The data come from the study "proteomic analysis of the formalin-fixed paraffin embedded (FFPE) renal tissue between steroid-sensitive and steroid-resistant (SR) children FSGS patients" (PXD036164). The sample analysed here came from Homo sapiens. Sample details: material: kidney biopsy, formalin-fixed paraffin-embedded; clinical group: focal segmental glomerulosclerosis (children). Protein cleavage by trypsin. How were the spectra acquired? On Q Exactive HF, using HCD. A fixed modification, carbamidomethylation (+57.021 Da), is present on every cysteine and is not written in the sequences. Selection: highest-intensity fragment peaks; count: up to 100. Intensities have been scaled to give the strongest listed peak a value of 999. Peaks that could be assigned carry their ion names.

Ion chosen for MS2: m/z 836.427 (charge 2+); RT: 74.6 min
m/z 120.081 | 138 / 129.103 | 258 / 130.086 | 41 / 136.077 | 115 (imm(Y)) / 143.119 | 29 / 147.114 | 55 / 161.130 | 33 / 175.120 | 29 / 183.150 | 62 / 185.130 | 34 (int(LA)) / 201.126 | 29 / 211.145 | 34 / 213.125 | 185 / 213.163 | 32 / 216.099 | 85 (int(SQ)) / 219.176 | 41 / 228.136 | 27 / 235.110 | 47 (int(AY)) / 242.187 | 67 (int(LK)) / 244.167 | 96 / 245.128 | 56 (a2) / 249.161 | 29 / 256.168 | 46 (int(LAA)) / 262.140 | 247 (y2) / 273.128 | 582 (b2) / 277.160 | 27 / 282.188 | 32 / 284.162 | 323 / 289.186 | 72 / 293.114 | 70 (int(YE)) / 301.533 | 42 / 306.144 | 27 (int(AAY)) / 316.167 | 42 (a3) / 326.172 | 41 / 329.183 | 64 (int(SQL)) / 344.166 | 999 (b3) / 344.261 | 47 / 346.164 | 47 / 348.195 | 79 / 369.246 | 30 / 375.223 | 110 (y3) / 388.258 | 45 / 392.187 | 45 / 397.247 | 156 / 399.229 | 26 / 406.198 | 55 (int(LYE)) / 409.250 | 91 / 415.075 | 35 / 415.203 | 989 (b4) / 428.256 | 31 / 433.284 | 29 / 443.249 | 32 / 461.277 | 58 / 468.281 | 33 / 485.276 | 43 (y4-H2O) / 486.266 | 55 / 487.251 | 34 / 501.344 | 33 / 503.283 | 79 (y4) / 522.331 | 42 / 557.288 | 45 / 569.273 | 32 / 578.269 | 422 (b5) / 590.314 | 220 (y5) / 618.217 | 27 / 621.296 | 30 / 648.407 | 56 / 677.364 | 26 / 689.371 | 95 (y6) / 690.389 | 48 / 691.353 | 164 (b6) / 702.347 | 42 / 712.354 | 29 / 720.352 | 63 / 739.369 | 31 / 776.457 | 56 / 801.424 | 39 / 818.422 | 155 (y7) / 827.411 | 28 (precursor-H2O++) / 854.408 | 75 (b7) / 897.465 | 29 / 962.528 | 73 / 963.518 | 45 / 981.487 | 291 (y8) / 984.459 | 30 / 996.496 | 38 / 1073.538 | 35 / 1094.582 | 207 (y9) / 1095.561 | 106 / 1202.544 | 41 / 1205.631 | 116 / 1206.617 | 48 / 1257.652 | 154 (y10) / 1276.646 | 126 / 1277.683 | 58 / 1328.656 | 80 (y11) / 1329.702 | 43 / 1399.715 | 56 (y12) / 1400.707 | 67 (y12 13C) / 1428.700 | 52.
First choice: (+27.99)-MLAAYLYEVSQLKD, strong, 90%
Modifications: formylation on the N-terminus; Chemical formula: C76H118N16O24S; Matched intensity: 59%; Cleavages seen: 11 of 13; From protein: Cytosolic non-specific dipeptidase (CNDP2, Q96KP4); Protein's organism: Homo sapiens